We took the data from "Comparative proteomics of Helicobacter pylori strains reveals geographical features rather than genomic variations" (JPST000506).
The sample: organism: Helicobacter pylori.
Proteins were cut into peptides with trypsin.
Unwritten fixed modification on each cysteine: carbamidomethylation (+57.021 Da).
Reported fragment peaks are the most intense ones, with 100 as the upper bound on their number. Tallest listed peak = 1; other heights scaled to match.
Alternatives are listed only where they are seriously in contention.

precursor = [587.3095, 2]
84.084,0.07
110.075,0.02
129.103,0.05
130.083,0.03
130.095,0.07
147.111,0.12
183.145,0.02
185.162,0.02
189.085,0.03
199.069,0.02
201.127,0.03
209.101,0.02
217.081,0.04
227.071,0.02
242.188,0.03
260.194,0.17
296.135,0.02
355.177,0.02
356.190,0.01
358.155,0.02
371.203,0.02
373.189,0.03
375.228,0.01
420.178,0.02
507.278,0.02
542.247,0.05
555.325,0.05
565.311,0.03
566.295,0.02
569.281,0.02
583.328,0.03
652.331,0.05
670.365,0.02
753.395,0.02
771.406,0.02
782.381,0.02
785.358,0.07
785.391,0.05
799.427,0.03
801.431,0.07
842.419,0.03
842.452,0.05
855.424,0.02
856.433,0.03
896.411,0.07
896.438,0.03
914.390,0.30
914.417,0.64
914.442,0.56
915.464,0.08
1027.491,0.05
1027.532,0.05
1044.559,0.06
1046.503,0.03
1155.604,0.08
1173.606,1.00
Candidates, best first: {"ESRPISEDIK": "high"}
PTMs: none
Molecular formula: C49H84N14O19
Intensity explained: 59%
Backbone bonds with an ion: 8 of 9
Organism: Helicobacter pylori
Stretches of unproven order: P4-I5
Assignments:
129.103: y1-18
147.111: y1
189.085: a2
199.069: b2-18
217.081: b2
260.194: y2
355.177: b3-18
373.189: b3
375.228: y3
542.247: int PISED
555.325: a5
565.311: b5-18
566.295: b5-17
583.328: b5
652.331: b6-18
670.365: b6
782.381: b7-17
801.431: y7
896.411: b8-18
914.417: b8
1027.491: b9
1027.532: y9-17
1044.559: y9
1173.606: precursor